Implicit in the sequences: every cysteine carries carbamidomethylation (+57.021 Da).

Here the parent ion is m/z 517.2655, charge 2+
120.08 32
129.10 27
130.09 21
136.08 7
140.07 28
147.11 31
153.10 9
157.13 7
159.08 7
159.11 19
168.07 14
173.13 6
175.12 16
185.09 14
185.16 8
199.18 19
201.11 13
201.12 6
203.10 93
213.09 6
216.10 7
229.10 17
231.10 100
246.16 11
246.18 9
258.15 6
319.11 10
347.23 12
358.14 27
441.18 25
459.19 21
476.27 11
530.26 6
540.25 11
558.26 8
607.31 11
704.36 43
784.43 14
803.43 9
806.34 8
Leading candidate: TEVPMETVK, 0.99
Elemental formula: C44H76N10O16S
Calculated monoisotopic mass: 1032.5161 Da
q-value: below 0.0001
Protein match: AsnC-family transcriptional regulator (PMI1431, B4EX66)
Species: Proteus mirabilis
Observed mass: 1032.516 Da
Ion assignments: 129.10 y1-H2O, 130.09 y1-NH3, 147.11 y1, 173.13 int. TV-CO, 201.11 int. PM-CO, 201.12 int. TV, 203.10 a2, 213.09 b2-H2O, 229.10 int. PM, 231.10 b2, 246.18 y2, 347.23 y3, 358.14 int. PME, 459.19 int. PMET, 476.27 y4, 530.26 a5, 540.25 b5-H2O, 558.26 b5, 607.31 y5, 704.36 y6, 803.43 y7

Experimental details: Organisms in this study: Candida albicans and Proteus mirabilis HI4320. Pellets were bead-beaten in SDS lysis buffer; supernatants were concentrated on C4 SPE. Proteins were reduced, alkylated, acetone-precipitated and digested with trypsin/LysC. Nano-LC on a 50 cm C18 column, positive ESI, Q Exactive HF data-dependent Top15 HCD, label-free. Recorded for this sample: strain: HI4320; medium: KBM cell culture medium; treatment: none (unconditioned medium); time: 5 h. Digestion enzyme: trypsin. The instrument used was Q Exactive HF.